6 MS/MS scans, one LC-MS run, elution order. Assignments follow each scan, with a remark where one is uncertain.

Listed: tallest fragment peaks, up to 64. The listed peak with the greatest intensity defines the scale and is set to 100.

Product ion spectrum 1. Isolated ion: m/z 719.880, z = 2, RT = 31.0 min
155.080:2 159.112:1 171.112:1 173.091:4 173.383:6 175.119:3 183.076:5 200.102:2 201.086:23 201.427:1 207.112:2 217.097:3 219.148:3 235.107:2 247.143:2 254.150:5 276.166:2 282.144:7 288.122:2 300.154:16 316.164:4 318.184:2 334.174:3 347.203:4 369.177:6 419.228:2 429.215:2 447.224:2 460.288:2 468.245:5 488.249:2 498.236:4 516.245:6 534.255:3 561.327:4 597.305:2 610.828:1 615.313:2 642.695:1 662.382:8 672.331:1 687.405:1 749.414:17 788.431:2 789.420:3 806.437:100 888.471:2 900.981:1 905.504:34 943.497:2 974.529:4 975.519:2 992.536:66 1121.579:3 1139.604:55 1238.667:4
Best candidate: EAVFSVGSTTLATR (confidence 99%)
Explained intensity: 88%; Backbone bonds with an ion: 11 of 13; Order taken from the database: E1-A2
Peak labels:
155.080 2 ?
159.112 1 ?
171.112 1 int AV
173.091 4 a2
173.383 6 ?
175.119 3 y1
183.076 5 b2-18
200.102 2 ?
201.086 23 b2
201.427 1 ?
207.112 2 int FS-28
217.097 3 int FS-18
219.148 3 int VF-28
235.107 2 int FS
247.143 2 int VF
254.150 5 ?
276.166 2 y2
282.144 7 b3-18
288.122 2 ?
300.154 16 b3
316.164 4 int VFS-18
318.184 2 ?
334.174 3 int VFS
347.203 4 y3
369.177 6 ?
419.228 2 a4
429.215 2 b4-18
447.224 2 b4
460.288 2 y4
468.245 5 ?
488.249 2 ?
498.236 4 ?
516.245 6 b5-18
534.255 3 b5
561.327 4 ?
597.305 2 ?
610.828 1 y12-18^2+
615.313 2 b6-18
642.695 1 ?
662.382 8 y6
672.331 1 b7-18
687.405 1 ?
749.414 17 y7
788.431 2 y8-18
789.420 3 ?
806.437 100 y8
888.471 2 y9-17
900.981 1 ?
905.504 34 y9
943.497 2 ?
974.529 4 y10-18
975.519 2 ?
992.536 66 y10
1121.579 3 ?
1139.604 55 y11
1238.667 4 y12

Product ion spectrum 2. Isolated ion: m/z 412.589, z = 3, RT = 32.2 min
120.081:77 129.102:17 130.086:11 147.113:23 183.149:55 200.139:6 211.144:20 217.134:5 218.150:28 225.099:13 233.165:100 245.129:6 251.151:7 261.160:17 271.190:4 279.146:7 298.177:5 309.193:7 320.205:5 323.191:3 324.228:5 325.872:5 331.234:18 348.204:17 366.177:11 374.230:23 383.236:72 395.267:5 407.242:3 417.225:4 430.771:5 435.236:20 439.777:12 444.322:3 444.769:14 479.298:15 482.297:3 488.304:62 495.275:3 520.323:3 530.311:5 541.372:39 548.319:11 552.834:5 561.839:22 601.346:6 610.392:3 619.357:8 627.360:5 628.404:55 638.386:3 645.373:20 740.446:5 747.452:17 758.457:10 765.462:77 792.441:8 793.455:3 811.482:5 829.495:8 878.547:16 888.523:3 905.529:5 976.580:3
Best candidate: IFPIHSPIIAK (confidence 99%)
Explained intensity: 87%; Backbone bonds with an ion: 10 of 10; Order taken from the database: none
Peak labels:
120.081 77 imm. F
129.102 17 y1-18
130.086 11 y1-17
147.113 23 y1
183.149 55 int PI-28
200.139 6 y2-18
211.144 20 int PI
217.134 5 int FP-28
218.150 28 y2
225.099 13 int HS
233.165 100 a2
245.129 6 int FP
251.151 7 int IH
261.160 17 b2
271.190 4 y5^2+
279.146 7 ?
298.177 5 int SPI
309.193 7 ?
320.205 5 ?
323.191 3 ?
324.228 5 int PII
325.872 5 y9^3+
331.234 18 y3
348.204 17 int PIH
366.177 11 ?
374.230 23 y7-18^2+
383.236 72 y7^2+
395.267 5 int PIIA
407.242 3 ?
417.225 4 ?
430.771 5 y8-18^2+
435.236 20 int PIHS
439.777 12 y8^2+
444.322 3 y4
444.769 14 ?
479.298 15 y9-18^2+
482.297 3 ?
488.304 62 y9^2+
495.275 3 int FPIH
520.323 3 ?
530.311 5 ?
541.372 39 y5
548.319 11 ?
552.834 5 y10-18^2+
561.839 22 y10^2+
601.346 6 ?
610.392 3 y6-18
619.357 8 ?
627.360 5 ?
628.404 55 y6
638.386 3 ?
645.373 20 int PIHSPI
740.446 5 ?
747.452 17 y7-18
758.457 10 ?
765.462 77 y7
792.441 8 b7
793.455 3 ?
811.482 5 ?
829.495 8 ?
878.547 16 y8
888.523 3 ?
905.529 5 b8
976.580 3 ?

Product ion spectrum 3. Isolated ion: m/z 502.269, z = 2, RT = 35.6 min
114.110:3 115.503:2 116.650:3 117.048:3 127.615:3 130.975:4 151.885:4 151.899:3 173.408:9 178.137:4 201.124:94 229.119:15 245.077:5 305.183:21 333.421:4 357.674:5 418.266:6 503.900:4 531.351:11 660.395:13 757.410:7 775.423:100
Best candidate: DIDELLTGK (confidence 99%)
Explained intensity: 84%; Backbone bonds with an ion: 5 of 8; Order taken from the database: D1-I2, T7-K9
Peak labels:
114.110 3 ?
115.503 2 ?
116.650 3 ?
117.048 3 ?
127.615 3 ?
130.975 4 ?
151.885 4 ?
151.899 3 ?
173.408 9 ?
178.137 4 ?
201.124 94 a2
229.119 15 b2
245.077 5 int DE
305.183 21 y3
333.421 4 ?
357.674 5 ?
418.266 6 y4
503.900 4 ?
531.351 11 y5
660.395 13 y6
757.410 7 y7-18
775.423 100 y7

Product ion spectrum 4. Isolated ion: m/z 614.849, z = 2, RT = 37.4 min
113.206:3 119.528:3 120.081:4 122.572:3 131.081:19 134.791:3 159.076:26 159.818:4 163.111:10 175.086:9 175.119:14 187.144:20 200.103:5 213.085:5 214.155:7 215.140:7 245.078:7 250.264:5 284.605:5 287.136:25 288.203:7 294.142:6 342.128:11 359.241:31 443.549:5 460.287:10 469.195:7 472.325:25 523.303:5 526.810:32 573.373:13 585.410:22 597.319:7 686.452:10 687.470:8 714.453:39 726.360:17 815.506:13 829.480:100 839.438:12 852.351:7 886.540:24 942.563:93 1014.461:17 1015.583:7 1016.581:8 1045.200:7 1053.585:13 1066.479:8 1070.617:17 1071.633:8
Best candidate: SAQLDELLALR (confidence 99%)
Explained intensity: 60%; Backbone bonds with an ion: 9 of 10; Order taken from the database: S1-A2
Peak labels:
113.206 3 ?
119.528 3 ?
120.081 4 ?
122.572 3 ?
131.081 19 a2
134.791 3 ?
159.076 26 b2
159.818 4 ?
163.111 10 ?
175.086 9 ?
175.119 14 y1
187.144 20 ?
200.103 5 int AQ
213.085 5 ?
214.155 7 ?
215.140 7 ?
245.078 7 int DE
250.264 5 ?
284.605 5 ?
287.136 25 b3
288.203 7 y2
294.142 6 ?
342.128 11 ?
359.241 31 y3
443.549 5 ?
460.287 10 ?
469.195 7 ?
472.325 25 y4
523.303 5 ?
526.810 32 y9-18^2+
573.373 13 ?
585.410 22 y5
597.319 7 ?
686.452 10 ?
687.470 8 ?
714.453 39 y6
726.360 17 ?
815.506 13 ?
829.480 100 y7
839.438 12 ?
852.351 7 ?
886.540 24 ?
942.563 93 y8
1014.461 17 ?
1015.583 7 ?
1016.581 8 ?
1045.200 7 ?
1053.585 13 ?
1066.479 8 ?
1070.617 17 y9
1071.633 8 ?

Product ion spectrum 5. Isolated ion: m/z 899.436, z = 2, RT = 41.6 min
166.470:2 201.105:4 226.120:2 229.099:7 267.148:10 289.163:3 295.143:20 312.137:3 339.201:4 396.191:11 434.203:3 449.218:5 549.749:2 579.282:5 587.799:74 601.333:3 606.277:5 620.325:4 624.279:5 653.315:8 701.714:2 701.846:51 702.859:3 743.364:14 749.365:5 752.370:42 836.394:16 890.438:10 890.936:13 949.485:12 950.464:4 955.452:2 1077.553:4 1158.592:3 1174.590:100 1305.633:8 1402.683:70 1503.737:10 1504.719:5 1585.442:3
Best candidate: FFTPMPQLSESMLNR (confidence 99%)
Explained intensity: 93%; Backbone bonds with an ion: 10 of 14; Order taken from the database: S11-L13, N14-R15
Peak labels:
166.470 2 ?
201.105 4 int PM-28
226.120 2 int PQ
229.099 7 int PM
267.148 10 a2
289.163 3 y2
295.143 20 b2
312.137 3 ?
339.201 4 int PQL
396.191 11 b3
434.203 3 ?
449.218 5 ?
549.749 2 ?
579.282 5 y10-17^2+
587.799 74 y10^2+
601.333 3 ?
606.277 5 b5-18
620.325 4 y5
624.279 5 b5
653.315 8 y11^2+
701.714 2 ?
701.846 51 y12^2+
702.859 3 ?
743.364 14 y13-18^2+
749.365 5 y6
752.370 42 y13^2+
836.394 16 y7
890.438 10 prec-18^2+
890.936 13 prec-17^2+
949.485 12 y8
950.464 4 ?
955.452 2 ?
1077.553 4 y9
1158.592 3 ?
1174.590 100 y10
1305.633 8 y11
1402.683 70 y12
1503.737 10 y13
1504.719 5 ?
1585.442 3 ?

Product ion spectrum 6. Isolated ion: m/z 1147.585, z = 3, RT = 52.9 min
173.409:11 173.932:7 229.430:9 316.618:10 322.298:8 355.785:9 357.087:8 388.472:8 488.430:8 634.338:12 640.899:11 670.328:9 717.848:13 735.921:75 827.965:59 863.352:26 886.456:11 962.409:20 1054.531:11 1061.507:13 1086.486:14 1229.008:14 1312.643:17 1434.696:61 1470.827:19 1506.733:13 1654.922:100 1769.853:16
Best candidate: SAPAC(cam)SADNLVATVQDSVPSPPDGASLFALITLR (confidence 60%)
Peak labels:
173.409 11 ?
173.932 7 ?
229.430 9 ?
316.618 10 ?
322.298 8 ?
355.785 9 ?
357.087 8 ?
388.472 8 ?
488.430 8 ?
634.338 12 ?
640.899 11 ?
670.328 9 ?
717.848 13 ?
735.921 75 y14^2+
827.965 59 y16^2+
863.352 26 ?
886.456 11 ?
962.409 20 ?
1054.531 11 ?
1061.507 13 ?
1086.486 14 b11
1229.008 14 ?
1312.643 17 ?
1434.696 61 ?
1470.827 19 y14
1506.733 13 ?
1654.922 100 y16
1769.853 16 ?

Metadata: Species of origin: Ferrimicrobium acidiphilum DSM 19497. The sample: strain: DSM 19497; material: cells. Protein digestion was performed with trypsin. The mass spectrometer used was Orbitrap Fusion, with HCD as the fragmentation method.